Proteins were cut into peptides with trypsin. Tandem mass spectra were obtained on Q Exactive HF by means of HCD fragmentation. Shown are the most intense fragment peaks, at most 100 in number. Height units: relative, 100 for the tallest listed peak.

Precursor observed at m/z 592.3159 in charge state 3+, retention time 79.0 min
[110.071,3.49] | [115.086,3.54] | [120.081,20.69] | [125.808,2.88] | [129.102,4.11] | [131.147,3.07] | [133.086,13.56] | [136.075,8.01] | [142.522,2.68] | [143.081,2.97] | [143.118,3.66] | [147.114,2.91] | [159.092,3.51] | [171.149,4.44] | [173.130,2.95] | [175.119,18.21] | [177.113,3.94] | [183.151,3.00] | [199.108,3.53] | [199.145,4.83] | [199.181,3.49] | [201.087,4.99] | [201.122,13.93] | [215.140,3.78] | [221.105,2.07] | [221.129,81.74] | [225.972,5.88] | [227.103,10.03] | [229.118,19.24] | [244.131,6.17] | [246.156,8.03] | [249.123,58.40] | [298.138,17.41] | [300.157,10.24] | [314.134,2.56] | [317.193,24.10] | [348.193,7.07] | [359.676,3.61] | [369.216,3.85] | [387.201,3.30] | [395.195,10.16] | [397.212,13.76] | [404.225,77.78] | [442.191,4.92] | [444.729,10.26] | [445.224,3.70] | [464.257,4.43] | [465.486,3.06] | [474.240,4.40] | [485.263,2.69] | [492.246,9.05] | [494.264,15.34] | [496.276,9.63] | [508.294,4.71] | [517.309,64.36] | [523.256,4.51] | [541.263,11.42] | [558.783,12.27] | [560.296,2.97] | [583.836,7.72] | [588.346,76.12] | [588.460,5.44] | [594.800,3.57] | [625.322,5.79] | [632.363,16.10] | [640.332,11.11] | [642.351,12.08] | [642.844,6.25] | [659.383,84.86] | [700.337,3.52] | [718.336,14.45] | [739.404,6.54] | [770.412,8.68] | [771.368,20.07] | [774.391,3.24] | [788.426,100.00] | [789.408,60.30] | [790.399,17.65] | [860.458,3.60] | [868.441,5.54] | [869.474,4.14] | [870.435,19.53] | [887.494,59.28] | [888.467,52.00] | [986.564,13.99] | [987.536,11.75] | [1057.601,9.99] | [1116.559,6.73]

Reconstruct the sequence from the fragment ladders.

Since the precursor at m/z 592.3159 has charge 3+, its neutral mass is 1773.926 Da.

Reading the y ions from the C-terminus, with water plus a proton (19.018) as the start:
y1 175.119: +156.101 = R
y2 246.156: +71.037 = A
y3 317.193: +71.037 = A
y4 404.225: +87.032 = S
y5 517.309: +113.084 = L/I
y6 588.346: +71.037 = A
y7 659.383: +71.037 = A
y8 788.426: +129.043 = E
y9 887.494: +99.068 = V
y10 986.564: +99.070 = V
y11 1057.601: +71.037 = A
MH+ minus the last y ion: 717.33 = unidentified residues

b ladder as read from the N-terminus, with a proton (1.007) as the base:
b2 249.123: +248.116 = a gap consistent with F + T
b3 348.193: +99.070 = V
b5 492.246: +144.053 = a gap consistent with G + S
b7 718.336: +226.090 = a gap consistent with E + P
b 1116.559: +398.223 = unidentified residues

Combined: <248.116>V<144.053><226.090>AVVEAALSAAR. These steps give only the mass of each gap. I and L are not distinguished.

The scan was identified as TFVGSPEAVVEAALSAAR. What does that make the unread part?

TF weighs 248.116, for the gap of 248.116.
GS weighs 144.053, for the gap of 144.053.
PE weighs 226.095, for the gap of 226.090.
The whole peptide comes to 1773.926 Da, against 1773.926 measured.

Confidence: 99%
Peak labels:
175.119	y1 +R
246.156	y2 +A
317.193	y3 +A
404.225	y4 +S
517.309	y5 +L
588.346	y6 +A
659.383	y7 +A
788.426	y8 +E
887.494	y9 +V
986.564	y10 +V
1057.601	y11 +A
642.351	y13^2 +PE
249.123	b2 +TF
348.193	b3 +V
492.246	b5 +GS
718.336	b7 +PE
1116.559	b11
770.412	y8-H2O
387.201	b4-H2O
700.337	b7-H2O
771.368	b8-H2O
870.435	b9-H2O
221.129	a2
115.086	internal AA-CO
143.081	internal AA
171.149	internal VV-CO
173.130	internal LS-CO
199.108	internal PE-CO
199.145	internal VV
201.087	internal EA
201.122	internal LS
227.103	internal PE
229.118	internal VE
244.131	internal VGS
298.138	internal PEA
300.157	internal EAV
314.134	internal SPE
496.276	internal PEAVV
625.322	internal PEAVVE
120.081	immonium F